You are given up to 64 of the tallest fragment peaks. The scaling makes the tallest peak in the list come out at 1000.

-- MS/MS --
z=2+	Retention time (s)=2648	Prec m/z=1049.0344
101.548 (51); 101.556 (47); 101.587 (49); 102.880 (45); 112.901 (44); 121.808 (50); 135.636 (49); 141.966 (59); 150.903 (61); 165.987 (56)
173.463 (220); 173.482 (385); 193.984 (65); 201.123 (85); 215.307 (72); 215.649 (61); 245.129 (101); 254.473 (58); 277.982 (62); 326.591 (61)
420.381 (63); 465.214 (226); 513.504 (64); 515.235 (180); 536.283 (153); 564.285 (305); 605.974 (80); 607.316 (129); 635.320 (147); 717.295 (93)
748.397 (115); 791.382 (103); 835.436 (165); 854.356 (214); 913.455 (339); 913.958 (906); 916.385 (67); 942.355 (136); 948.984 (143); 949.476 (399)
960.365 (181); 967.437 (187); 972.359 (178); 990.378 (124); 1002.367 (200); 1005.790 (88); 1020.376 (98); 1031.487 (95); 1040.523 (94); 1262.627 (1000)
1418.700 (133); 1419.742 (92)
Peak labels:
| m/z | ion |
|---|---|
| 515.235 | y4 |
| 717.295 | y6 +SD |
| 854.356 | y7 +H |
| 967.437 | y8 +L |
| 1262.627 | y11 +PVV |
| 1418.700 | y13 +GV |
| 791.382 | y14^2 +Y |
| 913.455 | y16^2 +PF |
| 948.984 | y17^2 +A |
| 201.123 | b2 +SI |
| 835.436 | b8 |
| 1040.523 | p-NH3^2 |
| 465.214 | internal PFYG |
Suggested sequence: SIAPFYGVPVVLHSDHC(+57.02)AK [99%]
Elemental formula: C96H145N25O26S
Theoretical neutral mass: 2096.0513 Da
Explained intensity: 36%
Backbone bonds with an ion: 9 of 18
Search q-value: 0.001
From protein: Fructose-bisphosphate aldolase (SJAG_01310, B6K0B6)
Location: 94-112
Precursor neutral mass: 2096.054 Da
Residues whose order the peaks leave open: S1-I2, P4-F5, G7-V8, P9-V11, S14-D15, H16-K19

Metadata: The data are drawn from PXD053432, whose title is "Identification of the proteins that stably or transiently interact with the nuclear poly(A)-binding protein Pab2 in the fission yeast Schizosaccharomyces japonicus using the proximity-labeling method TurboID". The sample comes from Schizosaccharomyces japonicus. For digestion, trypsin was used. Fragmentation: HCD; instrument: Orbitrap Fusion.